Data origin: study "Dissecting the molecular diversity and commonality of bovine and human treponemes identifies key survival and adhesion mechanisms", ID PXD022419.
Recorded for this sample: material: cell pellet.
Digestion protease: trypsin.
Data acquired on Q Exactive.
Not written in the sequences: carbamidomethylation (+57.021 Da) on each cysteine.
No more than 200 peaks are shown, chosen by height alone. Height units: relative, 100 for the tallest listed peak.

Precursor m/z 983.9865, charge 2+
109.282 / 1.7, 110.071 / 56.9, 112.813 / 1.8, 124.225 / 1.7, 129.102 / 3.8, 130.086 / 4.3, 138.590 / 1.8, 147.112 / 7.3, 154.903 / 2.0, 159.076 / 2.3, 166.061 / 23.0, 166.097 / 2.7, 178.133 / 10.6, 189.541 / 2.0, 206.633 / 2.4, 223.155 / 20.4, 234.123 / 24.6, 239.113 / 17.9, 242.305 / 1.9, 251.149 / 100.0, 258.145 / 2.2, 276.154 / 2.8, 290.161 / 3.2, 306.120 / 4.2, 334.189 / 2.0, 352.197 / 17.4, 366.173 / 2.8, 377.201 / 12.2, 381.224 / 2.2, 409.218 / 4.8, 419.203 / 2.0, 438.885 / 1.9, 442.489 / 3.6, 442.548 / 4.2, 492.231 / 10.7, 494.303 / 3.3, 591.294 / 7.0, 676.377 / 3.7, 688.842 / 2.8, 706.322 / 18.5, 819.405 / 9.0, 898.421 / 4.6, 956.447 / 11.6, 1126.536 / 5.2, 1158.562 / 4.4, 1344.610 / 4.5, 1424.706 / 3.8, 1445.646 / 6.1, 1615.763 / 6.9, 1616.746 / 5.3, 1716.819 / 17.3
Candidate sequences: {"LHTGLTADTTHLDVDTEK": "confident, 99%"}
Modifications: none
Theoretical neutral mass: 1965.9643 Da
Mass error: -3.0 ppm
Explained intensity: 72%
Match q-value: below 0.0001
Measured neutral mass: 1965.958 Da
Peaks accounted for: y(1) = 147.112, y(2) = 276.154, y(3) = 377.201, y(4) = 492.231, y(5) = 591.294, y(6) = 706.322, y(7) = 819.405, y(10) = 1158.562, y(12) = 1344.610, y(15) = 1615.763, y(16) = 1716.819, b(2) = 251.149, b(3) = 352.197, b(4) = 409.218, b(13)++ = 688.842, y(1)-H2O = 129.102, y(1)-NH3 = 130.086, y(2)-H2O = 258.145, b(3)-H2O = 334.189, b(7)-H2O = 676.377, a(2) = 223.155, a(4) = 381.224, int. TG = 159.076, int. HT = 239.113, int. HLD = 366.173, immonium H = 110.071